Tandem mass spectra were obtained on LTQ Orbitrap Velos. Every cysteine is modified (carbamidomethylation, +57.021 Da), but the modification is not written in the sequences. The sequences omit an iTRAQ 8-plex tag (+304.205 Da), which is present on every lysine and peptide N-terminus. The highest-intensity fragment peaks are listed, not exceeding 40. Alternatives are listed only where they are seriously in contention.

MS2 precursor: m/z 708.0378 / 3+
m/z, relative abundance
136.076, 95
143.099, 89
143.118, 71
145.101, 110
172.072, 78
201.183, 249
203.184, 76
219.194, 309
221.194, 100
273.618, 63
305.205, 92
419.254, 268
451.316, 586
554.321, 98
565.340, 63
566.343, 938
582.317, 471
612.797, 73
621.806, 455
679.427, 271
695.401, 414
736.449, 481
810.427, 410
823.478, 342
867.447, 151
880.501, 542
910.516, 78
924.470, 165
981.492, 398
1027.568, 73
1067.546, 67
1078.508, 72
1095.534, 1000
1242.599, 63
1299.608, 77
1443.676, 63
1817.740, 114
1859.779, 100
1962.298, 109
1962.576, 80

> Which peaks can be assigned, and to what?
136.076 [immonium Y]; 172.072 [GN internal]; 419.254 [b1]; 451.316 [y1]; 554.321 [a2]; 566.343 [y2]; 582.317 [b2]; 679.427 [y3]; 695.401 [b3]; 736.449 [y4]; 810.427 [b4]; 823.478 [y5]; 867.447 [b5]; 880.501 [y6]; 924.470 [b6]; 981.492 [b7]; 1027.568 [y7]; 1067.546 [a8]; 1078.508 [b8-NH3]; 1095.534 [b8]; 1242.599 [b9]; 1443.676 [b12]

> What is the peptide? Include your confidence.
1. NYIDGGGNFGSGLDK: 99%

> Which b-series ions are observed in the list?
b1, b2, b3, b4, b5, b6, b7, b8, b9 and b12.

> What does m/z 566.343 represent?
It is y2 at m/z 566.343: the last 2 residues (DK), charge 1+.

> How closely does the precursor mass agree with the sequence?
Calculation gives m/z 708.0390, hence an error of -1.7 ppm.

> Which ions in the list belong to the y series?
y1, y2, y3, y4, y5, y6 and y7.